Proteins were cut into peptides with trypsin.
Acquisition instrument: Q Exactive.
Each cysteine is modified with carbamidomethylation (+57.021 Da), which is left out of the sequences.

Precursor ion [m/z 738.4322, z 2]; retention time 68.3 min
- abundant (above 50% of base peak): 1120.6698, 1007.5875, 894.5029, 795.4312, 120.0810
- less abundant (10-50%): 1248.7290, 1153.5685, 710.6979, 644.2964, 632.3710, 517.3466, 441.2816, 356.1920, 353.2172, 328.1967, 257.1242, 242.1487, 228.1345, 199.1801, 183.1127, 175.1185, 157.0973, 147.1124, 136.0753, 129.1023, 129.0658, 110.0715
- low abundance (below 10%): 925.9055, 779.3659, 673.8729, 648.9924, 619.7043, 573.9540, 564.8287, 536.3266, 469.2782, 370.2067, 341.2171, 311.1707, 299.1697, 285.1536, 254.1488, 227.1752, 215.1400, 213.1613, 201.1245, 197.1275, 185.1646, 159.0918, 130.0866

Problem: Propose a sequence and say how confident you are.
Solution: {"GAVGALLVYDITKR": 0.99}

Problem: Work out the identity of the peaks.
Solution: b2 129.07 | int VG-CO 129.10 | immonium Y 136.08 | int VG 157.10 | y1 175.12 | int LV-CO 185.16 | int IT-H2O 197.13 | int LL-CO 199.18 | int LV 213.16 | int IT 215.14 | int LL 227.18 | b3 228.13 | int GAL 242.15 | b4 285.15 | int AVGA 299.17 | a5 328.20 | int VGAL 341.22 | b5 356.19 | a6 441.28 | b6 469.28 | y4 517.35 | y5 632.37 | y6 795.43 | y7 894.50 | y8 1007.59 | y9 1120.67 | y11 1248.73